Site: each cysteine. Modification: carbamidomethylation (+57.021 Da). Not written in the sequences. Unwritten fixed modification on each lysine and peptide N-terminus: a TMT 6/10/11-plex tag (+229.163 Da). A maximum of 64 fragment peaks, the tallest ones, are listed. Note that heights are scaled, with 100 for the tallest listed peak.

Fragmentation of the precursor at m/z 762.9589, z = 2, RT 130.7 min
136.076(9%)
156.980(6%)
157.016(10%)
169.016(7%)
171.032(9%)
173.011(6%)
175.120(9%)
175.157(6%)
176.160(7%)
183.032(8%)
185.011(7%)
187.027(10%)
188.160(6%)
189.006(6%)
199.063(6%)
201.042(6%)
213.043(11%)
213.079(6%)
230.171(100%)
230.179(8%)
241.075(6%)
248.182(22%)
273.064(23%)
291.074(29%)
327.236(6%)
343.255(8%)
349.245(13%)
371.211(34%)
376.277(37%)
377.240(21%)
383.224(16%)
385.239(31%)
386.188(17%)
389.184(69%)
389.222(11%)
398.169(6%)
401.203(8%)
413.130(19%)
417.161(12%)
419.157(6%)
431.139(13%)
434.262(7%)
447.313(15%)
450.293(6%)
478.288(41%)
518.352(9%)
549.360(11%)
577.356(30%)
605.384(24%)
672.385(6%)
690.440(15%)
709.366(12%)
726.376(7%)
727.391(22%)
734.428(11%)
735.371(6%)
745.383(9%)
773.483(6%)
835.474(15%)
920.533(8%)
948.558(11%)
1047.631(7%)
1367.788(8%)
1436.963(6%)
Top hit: FTVLTESAAK - almost certain, 99%
Modified residues: only the fixed ones
Molecular formula: C64[13C]8H119N13[15N]2O20
Monoisotopic mass: 1523.8965 Da
Precursor mass error: +4.4 ppm
Share of listed intensity explained: 40%
Bonds covered: 9 of 9
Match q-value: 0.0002
Protein: Neurofilament light polypeptide (Nefl, P08551)
Ions assigned:
| m/z | ion |
|---|---|
| 230.17 | whole tag |
| 349.25 | a1 |
| 376.28 | y1 |
| 377.24 | b1 |
| 447.31 | y2 |
| 450.29 | a2 |
| 478.29 | b2 |
| 518.35 | y3 |
| 549.36 | a3 |
| 577.36 | b3 |
| 605.38 | y4 |
| 690.44 | b4 |
| 734.43 | y5 |
| 773.48 | b5-18 |
| 835.47 | y6 |
| 920.53 | b6 |
| 948.56 | y7 |
| 1047.63 | y8 |

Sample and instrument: organism=Mus musculus. Conditions of this sample: material: spinal cord, Triton X-100 insoluble fraction; extract: 0.5% Triton X-100 insoluble fraction. enzyme=trypsin. Instrument | Orbitrap Fusion Lumos.